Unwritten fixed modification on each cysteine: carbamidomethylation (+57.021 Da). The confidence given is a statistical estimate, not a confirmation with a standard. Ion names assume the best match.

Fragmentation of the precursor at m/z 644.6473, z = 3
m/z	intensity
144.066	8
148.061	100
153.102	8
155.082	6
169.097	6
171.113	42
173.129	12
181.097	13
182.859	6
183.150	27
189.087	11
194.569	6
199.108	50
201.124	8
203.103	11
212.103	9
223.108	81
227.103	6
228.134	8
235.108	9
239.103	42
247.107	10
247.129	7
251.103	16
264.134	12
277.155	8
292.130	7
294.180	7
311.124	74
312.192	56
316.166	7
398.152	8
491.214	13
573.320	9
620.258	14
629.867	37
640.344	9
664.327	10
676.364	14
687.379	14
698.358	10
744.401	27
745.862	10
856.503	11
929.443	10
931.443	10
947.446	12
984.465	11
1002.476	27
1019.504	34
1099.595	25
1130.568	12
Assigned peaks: 148.061 y1 | 223.108 SY-CO internal | 311.124 y2 | 312.192 b3 | 199.108 b2 | 171.113 a2 | 1002.476 b9 | 251.103 SY internal | 620.258 PTYEE internal | 491.214 PTYE internal | 181.097 b2-H2O | 1130.568 b10 | 264.134 QY-CO internal | 173.129 LS-CO internal | 984.465 b9-H2O | 931.443 b8 | 277.155 YL internal | 201.124 LS internal | 398.152 y3 | 294.180 b3-H2O | 292.130 QY internal
Putative peptide: TPLPTYEEAKQYLSYE (prob. 99%)
Modifications: none; Chemical formula: C89H130N18O30; Calculated mass: 1930.9200 Da; Intensity explained: 58%; Bond coverage: 8 of 15; From protein: Serine protease 23 (Prss23, Q9D6X6); Location: 72-87; Taxon: Mus musculus; Order not shown by the fragments: T1-P2, P4-E8, Q11-L13

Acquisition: No protease was added before measurement. Acquisition instrument: Q Exactive.